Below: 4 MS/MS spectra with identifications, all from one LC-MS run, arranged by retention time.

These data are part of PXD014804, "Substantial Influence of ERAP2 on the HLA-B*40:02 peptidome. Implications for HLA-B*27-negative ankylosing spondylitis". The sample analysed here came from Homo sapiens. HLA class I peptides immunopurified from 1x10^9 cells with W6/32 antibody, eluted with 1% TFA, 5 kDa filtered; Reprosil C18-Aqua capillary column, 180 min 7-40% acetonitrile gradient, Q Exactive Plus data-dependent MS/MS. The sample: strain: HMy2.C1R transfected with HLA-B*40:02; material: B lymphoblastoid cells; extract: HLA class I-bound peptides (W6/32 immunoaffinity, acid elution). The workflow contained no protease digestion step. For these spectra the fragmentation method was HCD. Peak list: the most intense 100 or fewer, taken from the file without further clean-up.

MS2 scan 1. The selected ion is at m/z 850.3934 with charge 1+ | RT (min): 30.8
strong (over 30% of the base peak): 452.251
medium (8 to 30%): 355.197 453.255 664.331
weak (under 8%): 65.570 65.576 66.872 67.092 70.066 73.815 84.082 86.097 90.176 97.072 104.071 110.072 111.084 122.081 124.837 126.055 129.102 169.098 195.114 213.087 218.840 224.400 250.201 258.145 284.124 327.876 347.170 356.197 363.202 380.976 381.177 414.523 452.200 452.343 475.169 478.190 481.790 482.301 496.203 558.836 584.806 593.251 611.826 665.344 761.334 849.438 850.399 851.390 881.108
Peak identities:
70.066  imm(P)
169.098  int(PA)
195.114  int(PP)
213.087  int(PD)
258.145  y(3)+
284.124  b(3)+
355.197  y(4)+
356.197  y(4)+ isotope
363.202  int(PPPA)
452.251  y(5)+
453.255  y(5)+ isotope
478.190  b(5)-H2O+
496.203  b(5)+
593.251  b(6)+
664.331  y(7)+
850.399  precursor+
Suggested sequence: GEPDPPPAA
Probability correct: 0.99

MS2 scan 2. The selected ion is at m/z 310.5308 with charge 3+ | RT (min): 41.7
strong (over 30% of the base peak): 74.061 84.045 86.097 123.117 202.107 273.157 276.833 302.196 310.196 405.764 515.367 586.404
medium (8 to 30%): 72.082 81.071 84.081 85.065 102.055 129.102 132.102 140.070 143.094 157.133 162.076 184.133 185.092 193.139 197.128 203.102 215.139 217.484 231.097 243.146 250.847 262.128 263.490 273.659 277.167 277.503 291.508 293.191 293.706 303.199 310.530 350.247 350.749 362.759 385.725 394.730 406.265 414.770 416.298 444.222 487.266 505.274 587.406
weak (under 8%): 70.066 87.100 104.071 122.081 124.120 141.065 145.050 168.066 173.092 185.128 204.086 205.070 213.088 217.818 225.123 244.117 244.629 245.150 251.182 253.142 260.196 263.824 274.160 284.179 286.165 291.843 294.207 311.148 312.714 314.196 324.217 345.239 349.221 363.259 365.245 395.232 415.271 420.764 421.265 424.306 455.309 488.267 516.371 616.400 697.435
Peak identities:
72.082  imm(V)
74.061  a(1)+
84.045  imm(E-H2O)
84.081  imm(K-NH3)
86.097  imm(L/I)
87.100  imm(L/I) isotope
102.055  imm(E)
132.102  y(1)+
203.102  a(2)+
213.088  b(2)-H2O+
231.097  b(2)+
260.196  y(2)+
293.706  y(5)++
294.207  y(5)++ isotope
310.530  precursor+++
350.247  y(6)++
350.749  y(6)++ isotope
405.764  y(7)-H2O++
406.265  y(7)-H2O++ isotope
414.770  y(7)++
415.271  y(7)++ isotope
416.298  y(3)+
455.309  int(AVRK)
515.367  y(4)+
516.371  y(4)+ isotope
586.404  y(5)+
587.406  y(5)+ isotope
Suggested sequence: TELAVRKL
Probability correct: 0.99

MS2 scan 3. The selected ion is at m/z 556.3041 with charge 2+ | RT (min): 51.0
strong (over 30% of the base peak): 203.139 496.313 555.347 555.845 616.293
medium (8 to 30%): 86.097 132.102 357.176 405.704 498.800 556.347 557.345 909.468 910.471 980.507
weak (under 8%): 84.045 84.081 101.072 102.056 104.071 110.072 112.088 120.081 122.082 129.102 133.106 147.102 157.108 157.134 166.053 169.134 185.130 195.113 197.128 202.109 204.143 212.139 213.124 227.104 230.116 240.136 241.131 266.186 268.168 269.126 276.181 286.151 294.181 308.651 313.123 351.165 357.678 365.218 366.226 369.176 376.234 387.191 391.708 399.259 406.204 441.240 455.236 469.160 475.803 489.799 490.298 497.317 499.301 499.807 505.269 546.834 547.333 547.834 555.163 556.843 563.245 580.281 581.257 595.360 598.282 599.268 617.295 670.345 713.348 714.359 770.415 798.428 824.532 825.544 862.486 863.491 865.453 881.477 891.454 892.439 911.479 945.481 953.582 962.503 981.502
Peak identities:
84.045  imm(E-H2O)
84.081  imm(K-NH3)
86.097  imm(L/I)
101.072  imm(Q)
102.056  imm(E)
132.102  y(1)+
133.106  y(1)+ isotope
169.134  int(PV-CO)
185.130  y(2)-H2O+
195.113  int(PP)
197.128  int(PV)
203.139  y(2)+
204.143  y(2)+ isotope
230.116  int(TQ)
240.136  b(2)-H2O+
268.168  int(PVA)
294.181  int(PPV)
308.651  b(5)++
357.176  b(6)++
357.678  b(6)++ isotope
365.218  int(PPVA)
369.176  b(3)-H2O+
387.191  b(3)+
399.259  y(4)+
405.704  b(7)++
406.204  b(7)++ isotope
455.236  b(8)++
496.313  y(5)+
497.317  y(5)+ isotope
598.282  b(5)-H2O+
599.268  b(5)-NH3+
616.293  b(5)+
617.295  b(5)+ isotope
713.348  b(6)+
881.477  a(8)+
891.454  b(8)-H2O+
892.439  b(8)-NH3+
909.468  b(8)+
910.471  b(8)+ isotope
911.479  b(8)+ 2nd isotope
962.503  b(9)-H2O+
980.507  b(9)+
Suggested sequence: KEETQPPVAL
Probability correct: 0.99

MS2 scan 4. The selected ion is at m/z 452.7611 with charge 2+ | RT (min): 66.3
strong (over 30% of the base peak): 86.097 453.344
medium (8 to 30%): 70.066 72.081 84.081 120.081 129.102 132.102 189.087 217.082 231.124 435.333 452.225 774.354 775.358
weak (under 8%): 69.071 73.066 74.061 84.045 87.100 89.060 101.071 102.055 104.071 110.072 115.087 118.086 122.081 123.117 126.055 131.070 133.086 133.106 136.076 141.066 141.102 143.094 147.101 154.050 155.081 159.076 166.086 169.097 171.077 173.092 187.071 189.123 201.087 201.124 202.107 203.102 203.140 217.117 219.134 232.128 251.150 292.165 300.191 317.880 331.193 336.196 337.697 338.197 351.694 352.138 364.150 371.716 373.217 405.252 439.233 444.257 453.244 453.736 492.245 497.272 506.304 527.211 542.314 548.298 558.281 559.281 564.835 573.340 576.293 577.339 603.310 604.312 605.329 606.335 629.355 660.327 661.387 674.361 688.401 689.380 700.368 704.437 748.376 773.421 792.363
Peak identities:
70.066  imm(P)
84.045  imm(E-H2O)
84.081  imm(K-NH3)
86.097  imm(L/I)
87.100  imm(L/I) isotope
102.055  imm(E)
132.102  y(1)+
133.106  y(1)+ isotope
136.076  imm(Y)
173.092  a(2)+
201.087  b(2)+
203.140  y(2)+
300.191  y(3)+
351.694  b(6)++
405.252  int(KYL)
492.245  b(4)+
577.339  a(5)+
605.329  b(5)+
606.335  b(5)+ isotope
704.437  y(6)+
773.421  b(7)+
Suggested sequence: AEKYLPAL
Probability correct: 0.98